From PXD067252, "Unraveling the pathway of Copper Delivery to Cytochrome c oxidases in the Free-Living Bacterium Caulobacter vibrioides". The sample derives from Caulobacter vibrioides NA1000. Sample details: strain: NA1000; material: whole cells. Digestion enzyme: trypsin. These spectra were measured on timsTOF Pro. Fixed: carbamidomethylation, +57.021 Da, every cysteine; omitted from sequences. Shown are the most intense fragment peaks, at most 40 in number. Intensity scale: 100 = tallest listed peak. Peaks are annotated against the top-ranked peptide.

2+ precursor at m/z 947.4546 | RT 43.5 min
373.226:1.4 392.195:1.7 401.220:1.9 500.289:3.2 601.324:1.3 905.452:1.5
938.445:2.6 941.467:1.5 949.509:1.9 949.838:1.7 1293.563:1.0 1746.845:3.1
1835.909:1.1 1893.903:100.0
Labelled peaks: [(1893.903, "p"), (500.289, "b5"), (1746.845, "y17"), (938.445, "p-H2O^2"), (401.220, "b4"), (392.195, "y4"), (905.452, "y8"), (601.324, "b6"), (1293.563, "y12")]
Best hit: FPGVVTSGEDWIDVGMGK (confidence 0.90)
Mods: none
Molecular formula: C85H128N20O27S
Bond coverage: 6 of 17
Protein's organism: Caulobacter vibrioides
Observed mass: 1892.895 Da